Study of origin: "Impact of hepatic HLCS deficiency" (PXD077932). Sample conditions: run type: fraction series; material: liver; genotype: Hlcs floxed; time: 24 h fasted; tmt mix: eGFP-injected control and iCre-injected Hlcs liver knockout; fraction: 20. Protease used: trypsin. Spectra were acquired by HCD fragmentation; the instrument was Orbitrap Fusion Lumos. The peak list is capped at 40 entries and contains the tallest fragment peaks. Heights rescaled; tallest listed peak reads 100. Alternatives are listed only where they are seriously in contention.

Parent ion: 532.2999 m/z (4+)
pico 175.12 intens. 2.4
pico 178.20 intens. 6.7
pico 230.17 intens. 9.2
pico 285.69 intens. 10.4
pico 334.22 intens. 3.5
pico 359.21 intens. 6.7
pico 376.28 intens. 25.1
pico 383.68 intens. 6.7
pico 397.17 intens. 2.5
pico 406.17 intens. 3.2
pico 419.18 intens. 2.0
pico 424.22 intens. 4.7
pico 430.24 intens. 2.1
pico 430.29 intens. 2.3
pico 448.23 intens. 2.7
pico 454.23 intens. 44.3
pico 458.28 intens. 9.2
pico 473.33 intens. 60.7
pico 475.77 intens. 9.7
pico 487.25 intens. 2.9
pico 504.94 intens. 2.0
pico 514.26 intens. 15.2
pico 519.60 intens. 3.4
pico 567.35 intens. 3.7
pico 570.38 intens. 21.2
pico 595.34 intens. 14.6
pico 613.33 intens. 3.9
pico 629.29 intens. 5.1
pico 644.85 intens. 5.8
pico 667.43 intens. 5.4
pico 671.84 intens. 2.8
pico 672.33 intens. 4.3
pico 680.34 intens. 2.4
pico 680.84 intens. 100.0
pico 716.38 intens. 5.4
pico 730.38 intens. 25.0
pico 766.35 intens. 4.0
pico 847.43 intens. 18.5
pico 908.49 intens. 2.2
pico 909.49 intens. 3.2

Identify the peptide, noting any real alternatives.
(+229.16)-EVHHDIREDVPPPK(+229.16)
Conf.: confident, 99%
Runners-up: none found

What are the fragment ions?
b9^2 680.84 | y2 473.33 | b9^3 454.23 | y1 376.28 | b10^2 730.38 | y3 570.38 | b5 847.43 | internal DIRE 514.26 | b3 595.34 | y3^2 285.69 | b2 458.28 | intact tag 230.17 | b1 359.21 | y4 667.43 | b5^2 424.22 | b9-NH3^2 672.33 | a3 567.35 | y4^2 334.22 | b11^3 519.60 | b10^3 487.25 | b9-H2O^2 671.84 | a2 430.29

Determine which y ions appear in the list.
y1, y2, y3 and y4.

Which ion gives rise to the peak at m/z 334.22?
m/z 334.22 is identified as y4^2, representing the last 4 residues (PPPK), charge 2+.

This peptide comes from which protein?
Coxsackievirus and adenovirus receptor homolog (Cxadr, P97792), residues 272 to 285.

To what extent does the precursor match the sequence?
The m/z should be 532.2994 in theory, so the error is +0.9 ppm.